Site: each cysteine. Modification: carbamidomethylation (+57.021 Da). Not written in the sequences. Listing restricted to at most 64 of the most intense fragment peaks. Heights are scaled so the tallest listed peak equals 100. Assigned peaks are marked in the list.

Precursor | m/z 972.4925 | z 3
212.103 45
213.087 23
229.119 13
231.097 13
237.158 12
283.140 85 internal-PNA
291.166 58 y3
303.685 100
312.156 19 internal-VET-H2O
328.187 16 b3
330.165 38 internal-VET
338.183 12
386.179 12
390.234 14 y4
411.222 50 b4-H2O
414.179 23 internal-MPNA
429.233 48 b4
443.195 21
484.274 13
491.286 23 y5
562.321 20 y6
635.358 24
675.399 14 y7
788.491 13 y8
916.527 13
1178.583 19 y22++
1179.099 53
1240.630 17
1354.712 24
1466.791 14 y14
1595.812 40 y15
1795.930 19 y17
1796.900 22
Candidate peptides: {"VVETMPNAMFTVELENGHQILATVSGK": "90%"}
Elemental formula: C127H207N33O41S2
Monoisotopic mass: 2914.4569 Da
Intensity explained: 55%
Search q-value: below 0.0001
Order taken from the database: V1-E3, P6-F10, T11-V12, L14-Q19, S25-K27

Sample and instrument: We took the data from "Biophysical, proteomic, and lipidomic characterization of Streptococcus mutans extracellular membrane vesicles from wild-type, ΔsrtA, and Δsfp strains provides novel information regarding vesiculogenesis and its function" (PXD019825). Species sampled: Streptococcus mutans serotype C. The sample: material: cytoplasmic membrane; medium: Terleckyj defined medium; genotype: wild type. Proteins were cut into peptides with trypsin. Recorded on Q Exactive HF.